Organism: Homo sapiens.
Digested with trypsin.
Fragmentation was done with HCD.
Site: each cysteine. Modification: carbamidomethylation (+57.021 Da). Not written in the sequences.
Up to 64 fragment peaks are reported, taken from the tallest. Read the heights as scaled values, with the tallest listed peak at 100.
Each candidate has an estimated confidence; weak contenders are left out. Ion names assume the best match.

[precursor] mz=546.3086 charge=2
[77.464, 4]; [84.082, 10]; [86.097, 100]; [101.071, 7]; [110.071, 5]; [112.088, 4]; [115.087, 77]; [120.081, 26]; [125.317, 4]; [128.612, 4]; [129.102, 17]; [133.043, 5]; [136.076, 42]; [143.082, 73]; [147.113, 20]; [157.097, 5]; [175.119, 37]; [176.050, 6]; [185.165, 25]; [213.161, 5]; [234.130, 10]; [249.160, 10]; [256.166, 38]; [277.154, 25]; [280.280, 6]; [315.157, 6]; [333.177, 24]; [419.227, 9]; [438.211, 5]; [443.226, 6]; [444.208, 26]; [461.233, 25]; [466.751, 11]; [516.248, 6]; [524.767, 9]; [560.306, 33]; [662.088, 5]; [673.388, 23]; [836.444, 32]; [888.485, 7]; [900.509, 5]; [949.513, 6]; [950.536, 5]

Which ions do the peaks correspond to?
147.113  y1+ +K
333.177  y3+ +GE
461.233  y4+ +Q
560.306  y5+ +V
673.388  y6+ +L
836.444  y7+ +Y
143.082  b1+ +[+43.0058]-V
256.166  b2+ +L
419.227  b3+ +Y
129.102  y1-H2O+
443.226  y4-H2O+
444.208  y4-NH3+
466.751  y8-NH3++
115.087  a1+
185.165  LV-CO internal
213.161  LV internal
249.160  LY-CO internal
277.154  LY internal
84.082  Imm-K-NH3
86.097  Imm-L/I
101.071  Imm-Q
136.076  Imm-Y

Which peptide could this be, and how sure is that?
[+43.0058]-VLYLVQGEK, 99%